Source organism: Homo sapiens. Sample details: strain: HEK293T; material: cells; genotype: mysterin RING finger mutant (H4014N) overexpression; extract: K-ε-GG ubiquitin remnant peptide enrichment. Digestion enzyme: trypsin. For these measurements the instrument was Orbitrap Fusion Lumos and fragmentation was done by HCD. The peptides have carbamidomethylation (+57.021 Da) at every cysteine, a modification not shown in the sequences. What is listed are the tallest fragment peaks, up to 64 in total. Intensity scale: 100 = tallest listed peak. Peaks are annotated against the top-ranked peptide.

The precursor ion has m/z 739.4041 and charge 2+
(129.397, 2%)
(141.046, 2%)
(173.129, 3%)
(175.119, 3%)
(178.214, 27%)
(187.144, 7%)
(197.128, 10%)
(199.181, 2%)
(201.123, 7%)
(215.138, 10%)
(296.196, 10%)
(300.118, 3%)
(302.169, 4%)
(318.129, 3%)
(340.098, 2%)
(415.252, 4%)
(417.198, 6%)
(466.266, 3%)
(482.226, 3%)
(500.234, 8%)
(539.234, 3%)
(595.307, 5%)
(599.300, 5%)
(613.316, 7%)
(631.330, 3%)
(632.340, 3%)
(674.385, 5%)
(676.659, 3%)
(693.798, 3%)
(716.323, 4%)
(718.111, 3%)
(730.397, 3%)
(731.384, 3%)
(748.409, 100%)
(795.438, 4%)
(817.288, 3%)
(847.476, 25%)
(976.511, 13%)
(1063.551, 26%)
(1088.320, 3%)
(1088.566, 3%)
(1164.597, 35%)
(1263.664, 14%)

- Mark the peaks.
  175.119 y1
748.409 y5
847.476 y6
976.511 y7
1063.551 y8
1164.597 y9
1263.664 y10
632.340 y10++
215.138 b2
415.252 b4
631.330 b6
730.397 b7
731.384 y5-NH3
197.128 b2-H2O
296.196 b3-H2O
613.316 b6-H2O
187.144 a2
173.129 internal TV-CO
201.123 internal TV
300.118 internal TSE-H2O
302.169 internal TVT
318.129 internal TSE
417.198 internal VTSE

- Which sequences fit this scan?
  ITVTSEVPFSK[+114.0429]R (confidence 99%)

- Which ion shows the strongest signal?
  That's y5 at m/z 748.409, in other words the last 5 residues (PFSKR), charge 1+.

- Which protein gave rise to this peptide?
  Large ribosomal subunit protein eL22 (RPL22, P35268), residues 70 to 81.

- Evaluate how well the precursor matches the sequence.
  The theoretical value, m/z 739.4041, yields a relative error of 0.0 ppm.

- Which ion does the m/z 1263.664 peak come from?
  The peak at m/z 1263.664 belongs to y10, i.e. the last 10 residues (VTSEVPFSKR), charge 1+.